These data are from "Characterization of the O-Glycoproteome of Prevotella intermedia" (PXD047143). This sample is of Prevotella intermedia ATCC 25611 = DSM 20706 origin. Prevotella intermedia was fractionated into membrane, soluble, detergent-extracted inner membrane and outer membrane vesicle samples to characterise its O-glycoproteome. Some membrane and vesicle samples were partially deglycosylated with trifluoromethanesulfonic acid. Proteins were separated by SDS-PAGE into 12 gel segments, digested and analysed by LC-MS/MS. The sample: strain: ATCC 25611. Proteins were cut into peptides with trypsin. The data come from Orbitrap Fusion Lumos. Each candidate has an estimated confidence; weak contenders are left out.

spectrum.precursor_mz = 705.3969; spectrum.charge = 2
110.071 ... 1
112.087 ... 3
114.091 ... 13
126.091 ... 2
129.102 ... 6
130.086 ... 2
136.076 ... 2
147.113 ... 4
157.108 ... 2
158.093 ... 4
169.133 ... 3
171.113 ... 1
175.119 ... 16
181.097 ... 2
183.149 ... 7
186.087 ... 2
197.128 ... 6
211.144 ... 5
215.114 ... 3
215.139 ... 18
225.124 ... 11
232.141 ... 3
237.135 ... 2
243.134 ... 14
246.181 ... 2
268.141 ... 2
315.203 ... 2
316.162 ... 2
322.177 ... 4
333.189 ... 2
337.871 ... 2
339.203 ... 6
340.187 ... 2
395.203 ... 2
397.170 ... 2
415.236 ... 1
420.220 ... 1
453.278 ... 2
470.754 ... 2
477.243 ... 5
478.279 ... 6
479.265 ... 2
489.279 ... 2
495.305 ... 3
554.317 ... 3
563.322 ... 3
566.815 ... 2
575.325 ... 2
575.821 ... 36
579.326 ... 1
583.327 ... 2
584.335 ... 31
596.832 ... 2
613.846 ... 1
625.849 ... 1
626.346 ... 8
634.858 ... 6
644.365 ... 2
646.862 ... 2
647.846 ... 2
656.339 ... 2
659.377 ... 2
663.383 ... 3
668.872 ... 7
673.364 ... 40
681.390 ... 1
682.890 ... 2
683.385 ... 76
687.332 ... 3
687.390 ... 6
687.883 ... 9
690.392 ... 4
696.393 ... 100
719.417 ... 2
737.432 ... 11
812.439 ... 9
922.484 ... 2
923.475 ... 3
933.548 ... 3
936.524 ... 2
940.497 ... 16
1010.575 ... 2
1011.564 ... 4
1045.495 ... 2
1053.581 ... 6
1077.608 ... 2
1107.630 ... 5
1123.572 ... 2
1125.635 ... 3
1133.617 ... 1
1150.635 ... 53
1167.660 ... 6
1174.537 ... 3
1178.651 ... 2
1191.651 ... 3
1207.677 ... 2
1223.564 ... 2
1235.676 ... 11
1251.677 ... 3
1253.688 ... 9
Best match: (+42.01)-VTPIQRPVGSTGR, fairly confident, 90%
Mods: acetylation on the N-terminus | Monoisotopic mass: 1408.7787 Da | Share of listed intensity explained: 70% | Bonds covered: 11 of 12 | Stretches of unproven order: P7-V8
Peak assignments: [(112.087, "R-NH3 immonium"), (114.091, "a1"), (157.108, "y1-H2O"), (158.093, "y1-NH3"), (169.133, "int PV-CO"), (175.119, "y1"), (183.149, "int PI-CO"), (197.128, "int PV"), (211.144, "int PI"), (215.114, "y2-NH3"), (215.139, "a2"), (225.124, "b2-H2O"), (232.141, "y2"), (243.134, "b2"), (316.162, "y3-NH3"), (322.177, "b3-H2O"), (333.189, "y3"), (339.203, "int PIQ"), (340.187, "b3"), (415.236, "y8++"), (420.220, "y4"), (470.754, "y9-NH3++"), (477.243, "y5"), (479.265, "y9++"), (495.305, "int PIQR"), (563.322, "b5-H2O"), (575.325, "y11-H2O++"), (575.821, "y11-NH3++"), (584.335, "y11++"), (625.849, "y12-H2O++"), (626.346, "y12-NH3++"), (634.858, "y12++"), (656.339, "y7-NH3"), (673.364, "y7"), (696.393, "precursor-H2O++"), (719.417, "b6-H2O"), (737.432, "b6"), (812.439, "y8-NH3"), (933.548, "b8"), (940.497, "y9-NH3"), (1053.581, "y10-NH3"), (1077.608, "b10"), (1150.635, "y11-NH3"), (1167.660, "y11"), (1178.651, "b11"), (1207.677, "a12"), (1235.676, "b12"), (1251.677, "y12-NH3")]